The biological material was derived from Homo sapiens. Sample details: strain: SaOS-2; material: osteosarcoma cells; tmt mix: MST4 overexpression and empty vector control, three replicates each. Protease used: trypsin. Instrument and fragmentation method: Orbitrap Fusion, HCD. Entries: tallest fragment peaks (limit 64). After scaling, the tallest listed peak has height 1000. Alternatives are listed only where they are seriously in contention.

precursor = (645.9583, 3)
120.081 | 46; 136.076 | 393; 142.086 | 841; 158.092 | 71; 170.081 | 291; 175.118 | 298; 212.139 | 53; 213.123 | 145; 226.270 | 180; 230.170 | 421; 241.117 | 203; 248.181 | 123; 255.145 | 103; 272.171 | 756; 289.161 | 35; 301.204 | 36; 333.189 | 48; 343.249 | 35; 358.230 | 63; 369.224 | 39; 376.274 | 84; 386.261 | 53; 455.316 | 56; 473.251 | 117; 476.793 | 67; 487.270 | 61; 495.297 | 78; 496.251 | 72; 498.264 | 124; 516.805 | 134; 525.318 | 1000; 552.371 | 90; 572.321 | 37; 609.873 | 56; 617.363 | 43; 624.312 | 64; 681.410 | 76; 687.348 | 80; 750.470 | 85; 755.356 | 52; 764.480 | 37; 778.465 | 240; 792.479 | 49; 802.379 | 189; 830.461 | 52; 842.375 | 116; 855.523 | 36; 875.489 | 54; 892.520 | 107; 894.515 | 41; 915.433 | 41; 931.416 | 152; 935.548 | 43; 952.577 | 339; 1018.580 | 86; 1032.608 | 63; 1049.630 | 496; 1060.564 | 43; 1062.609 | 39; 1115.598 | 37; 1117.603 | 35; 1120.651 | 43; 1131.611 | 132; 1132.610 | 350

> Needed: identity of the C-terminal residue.
Arginine, i.e. R.

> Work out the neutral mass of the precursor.
1934.853 Da, calculated as (m/z − 1.00728) × 3.

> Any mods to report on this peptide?
Yes, it is modified: a TMT 6/10/11-plex tag on the N-terminus.

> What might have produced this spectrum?
1) [TMT6plex]-QDVDDEYSMQYSAR	confident

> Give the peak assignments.
230.17 -> cleaved tag, 136.08 -> imm. Y, 175.12 -> y1, 802.38 -> b5, 931.42 -> b6, 473.25 -> b2, 842.38 -> y7, 687.35 -> b4, 496.25 -> y4, 158.09 -> y1-NH3, 624.31 -> y5, 358.23 -> b1, 755.36 -> y6, 333.19 -> y3, 572.32 -> b3